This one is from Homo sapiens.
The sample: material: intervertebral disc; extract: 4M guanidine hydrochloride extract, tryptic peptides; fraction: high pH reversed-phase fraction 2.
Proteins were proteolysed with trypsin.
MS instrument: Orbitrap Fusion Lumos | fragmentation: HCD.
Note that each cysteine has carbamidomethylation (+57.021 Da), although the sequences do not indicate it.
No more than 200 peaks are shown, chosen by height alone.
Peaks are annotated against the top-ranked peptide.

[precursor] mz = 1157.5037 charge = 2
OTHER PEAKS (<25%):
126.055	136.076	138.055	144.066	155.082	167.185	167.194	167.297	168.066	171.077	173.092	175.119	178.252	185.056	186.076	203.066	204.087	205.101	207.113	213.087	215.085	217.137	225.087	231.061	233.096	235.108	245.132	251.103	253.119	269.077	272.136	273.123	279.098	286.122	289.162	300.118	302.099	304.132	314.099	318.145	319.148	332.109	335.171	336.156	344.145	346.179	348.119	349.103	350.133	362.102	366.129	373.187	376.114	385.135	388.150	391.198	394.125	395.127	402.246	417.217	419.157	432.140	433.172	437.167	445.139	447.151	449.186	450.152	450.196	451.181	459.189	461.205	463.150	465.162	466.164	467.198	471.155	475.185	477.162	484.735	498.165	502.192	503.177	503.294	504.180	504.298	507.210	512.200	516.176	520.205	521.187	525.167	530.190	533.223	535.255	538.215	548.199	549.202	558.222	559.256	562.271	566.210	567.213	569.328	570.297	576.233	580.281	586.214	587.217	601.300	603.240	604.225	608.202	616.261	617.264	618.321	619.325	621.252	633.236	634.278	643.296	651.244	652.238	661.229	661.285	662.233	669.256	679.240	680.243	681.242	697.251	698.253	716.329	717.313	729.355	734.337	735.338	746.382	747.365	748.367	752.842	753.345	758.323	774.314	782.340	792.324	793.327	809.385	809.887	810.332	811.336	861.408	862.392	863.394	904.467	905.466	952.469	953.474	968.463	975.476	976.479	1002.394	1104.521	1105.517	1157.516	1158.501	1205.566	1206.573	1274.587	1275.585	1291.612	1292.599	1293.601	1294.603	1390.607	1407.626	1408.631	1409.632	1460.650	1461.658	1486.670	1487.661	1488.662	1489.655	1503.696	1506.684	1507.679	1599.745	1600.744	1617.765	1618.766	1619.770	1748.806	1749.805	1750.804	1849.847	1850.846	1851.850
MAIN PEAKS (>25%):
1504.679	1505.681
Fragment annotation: 175.119 -> y1 | 289.162 -> y2 | 402.246 -> y3 | 503.294 -> y4 | 618.321 -> y5 | 747.365 -> y6 | 862.392 -> y7 | 975.476 -> y8 | 1104.521 -> y9 | 1205.566 -> y10 | 1292.599 -> y11 | 1407.626 -> y12 | 1504.679 -> y13 | 752.842 -> y13 2+ | 1617.765 -> y14 | 809.385 -> y14 2+ | 1748.806 -> y15 | 1849.847 -> y16 | 231.061 -> b2 | 394.125 -> b3 | 465.162 -> b4 | 566.210 -> b5 | 697.251 -> b6 | 810.332 -> b7 | 272.136 -> y2-NH3 | 601.300 -> y5-NH3 | 729.355 -> y6-H2O | 1274.587 -> y11-H2O | 1390.607 -> y12-NH3 | 1486.670 -> y13-H2O | 1599.745 -> y14-H2O | 376.114 -> b3-H2O | 447.151 -> b4-H2O | 548.199 -> b5-H2O | 679.240 -> b6-H2O | 792.324 -> b7-H2O | 203.066 -> a2 | 366.129 -> a3 | 437.167 -> a4 | 538.215 -> a5 | 669.256 -> a6 | 782.340 -> a7 | 155.082 -> int. AT-H2O | 173.092 -> int. AT | 205.101 -> int. TM-CO | 207.113 -> int. YA-CO | 213.087 -> int. PD | 215.085 -> int. TM-H2O | 217.137 -> int. ML-CO | 233.096 -> int. TM | 235.108 -> int. YA | 245.132 -> int. ML | 251.103 -> int. DY-CO | 279.098 -> int. DY | 286.122 -> int. ATM-H2O | 300.118 -> int. PDS | 304.132 -> int. ATM | 318.145 -> int. YAT-H2O | 336.156 -> int. YAT | 346.179 -> int. TML | 350.133 -> int. DYA | 417.217 -> int. ATML | 451.181 -> int. DYAT | 467.198 -> int. YATM | 643.296 -> int. PDSTEI | 136.076 -> imm(Y) | 319.148 -> int. YAT-H2O 13C | 395.127 -> b3 13C | 466.164 -> b4 13C | 504.298 -> y4 13C | 549.202 -> b5-H2O 13C | 567.213 -> b5 13C | 619.325 -> y5 13C | 680.243 -> b6-H2O 13C | 681.242 -> b6-H2O 13C2 | 698.253 -> b6 13C | 748.367 -> y6 13C | 753.345 -> y13 2+ 13C | 793.327 -> b7-H2O 13C | 809.887 -> y14 2+ 13C | 811.336 -> b7 13C | 863.394 -> y7 13C | 976.479 -> y8 13C | 1105.517 -> y9 13C | 1206.573 -> y10 13C | 1275.585 -> y11-H2O 13C | 1293.601 -> y11 13C | 1294.603 -> y11 13C2 | 1408.631 -> y12 13C | 1409.632 -> y12 13C2 | 1487.661 -> y13-H2O 13C | 1488.662 -> y13-H2O 13C2 | 1489.655 -> y13-H2O 13C3 | 1505.681 -> y13 13C | 1506.684 -> y13 13C2 | 1507.679 -> y13 13C3 | 1600.744 -> y14-H2O 13C | 1618.766 -> y14 13C | 1619.770 -> y14 13C2 | 1749.805 -> y15 13C | 1750.804 -> y15 13C2 | 1850.846 -> y16 13C | 1851.850 -> y16 13C2
Possible identities:
1. N[+0.9840]DYATMLPDSTEIDQ[+0.9840]DTINR 99%
PTMs: deamidation on N1 and deamidation on Q15
Elemental formula: C95H148N24O41S
Calculated monoisotopic mass: 2312.9955 Da
Precursor error: -1.1 ppm
Intensity explained: 77%
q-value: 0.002
Taxon: Homo sapiens
Observed mass: 2312.993 Da
Stretches of unproven order: N1-D2